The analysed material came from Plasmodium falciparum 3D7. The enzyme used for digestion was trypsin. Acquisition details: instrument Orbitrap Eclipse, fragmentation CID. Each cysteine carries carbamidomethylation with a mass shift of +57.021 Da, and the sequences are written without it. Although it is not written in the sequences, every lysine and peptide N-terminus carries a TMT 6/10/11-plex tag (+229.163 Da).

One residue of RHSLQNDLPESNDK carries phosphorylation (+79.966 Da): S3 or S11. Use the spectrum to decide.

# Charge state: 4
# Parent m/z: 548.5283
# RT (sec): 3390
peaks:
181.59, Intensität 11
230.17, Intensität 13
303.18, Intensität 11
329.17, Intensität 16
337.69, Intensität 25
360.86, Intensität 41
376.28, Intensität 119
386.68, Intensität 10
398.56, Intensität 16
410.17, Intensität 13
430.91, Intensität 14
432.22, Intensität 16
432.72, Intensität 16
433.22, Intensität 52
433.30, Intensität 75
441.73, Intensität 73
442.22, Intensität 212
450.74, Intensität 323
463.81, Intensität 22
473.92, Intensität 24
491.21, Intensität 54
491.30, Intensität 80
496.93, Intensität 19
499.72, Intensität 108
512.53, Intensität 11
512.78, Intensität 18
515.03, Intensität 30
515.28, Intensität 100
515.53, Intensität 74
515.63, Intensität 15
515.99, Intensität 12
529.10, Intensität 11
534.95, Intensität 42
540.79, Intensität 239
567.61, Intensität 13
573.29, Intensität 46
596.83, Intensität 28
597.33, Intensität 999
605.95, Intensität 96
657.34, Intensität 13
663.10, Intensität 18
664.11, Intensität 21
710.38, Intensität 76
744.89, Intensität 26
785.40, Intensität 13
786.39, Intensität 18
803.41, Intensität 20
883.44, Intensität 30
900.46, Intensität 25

The site turns out to be S11: RHSLQNDLPES[Phospho]NDK. The signal assigned to y6^2+ at 499.72, b7^2+ at 540.79 and b8^2+ at 597.33 is compatible with S11 and not with S3.

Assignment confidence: 99%
Peak labels: b8^2+ 597.33, y6-H3PO4^2+ 450.74, b7^2+ 540.79, y1 376.28, y6^2+ 499.72, b13^3+ 605.95, y2 491.30, b10^2+ 710.38, y6-NH3^2+ 491.21, b7^3+ 360.86, b11-H3PO4^2+ 744.89, y4-H3PO4^2+ 337.69, y6-H3PO4 900.46, b10^3+ 473.92, y5-H3PO4 803.41, b8^3+ 398.56, b9^3+ 430.91, tag ion 230.17, b12^3+ 567.61, y3^2+ 303.18, y4^2+ 386.68